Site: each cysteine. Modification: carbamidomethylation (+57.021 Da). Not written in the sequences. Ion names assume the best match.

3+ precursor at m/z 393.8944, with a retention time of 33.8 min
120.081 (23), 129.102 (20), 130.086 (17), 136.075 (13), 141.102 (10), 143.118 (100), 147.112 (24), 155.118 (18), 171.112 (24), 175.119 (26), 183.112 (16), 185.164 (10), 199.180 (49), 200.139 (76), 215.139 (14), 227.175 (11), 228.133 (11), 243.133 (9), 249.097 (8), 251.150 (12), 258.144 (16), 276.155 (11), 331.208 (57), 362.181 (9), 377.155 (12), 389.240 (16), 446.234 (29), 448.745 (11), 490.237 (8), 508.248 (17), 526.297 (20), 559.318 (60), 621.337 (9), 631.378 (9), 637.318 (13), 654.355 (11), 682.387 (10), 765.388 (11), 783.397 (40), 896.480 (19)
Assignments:
* 129.102 = y1-H2O
* 130.086 = y1-NH3
* 143.118 = a2
* 147.112 = y1
* 171.112 = b2
* 258.144 = y2-H2O
* 276.155 = y2
* 389.240 = y3
* 448.745 = y7(2+)
* 508.248 = int. LEQH
* 526.297 = y4
* 654.355 = y5
* 765.388 = y6-H2O
* 783.397 = y6
* 896.480 = y7
Sequence: AVLLEQHLEK
Reliability: 0.99
Mods: none
Chemical formula: C53H90N14O16
Calculated monoisotopic mass: 1178.6659 Da
Error: -3.9 ppm
Matched intensity: 41%
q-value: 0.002
Taxon: Mus musculus

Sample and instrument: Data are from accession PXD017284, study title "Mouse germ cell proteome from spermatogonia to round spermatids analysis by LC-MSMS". Species of origin: Mus musculus. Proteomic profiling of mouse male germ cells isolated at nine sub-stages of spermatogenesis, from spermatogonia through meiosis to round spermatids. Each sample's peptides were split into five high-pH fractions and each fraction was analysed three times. Conditions of this sample: material: male germ cells; time: round spermatids; fraction: fraction 1. The protein sample was treated with trypsin for digestion. Acquisition: HCD on Q Exactive HF.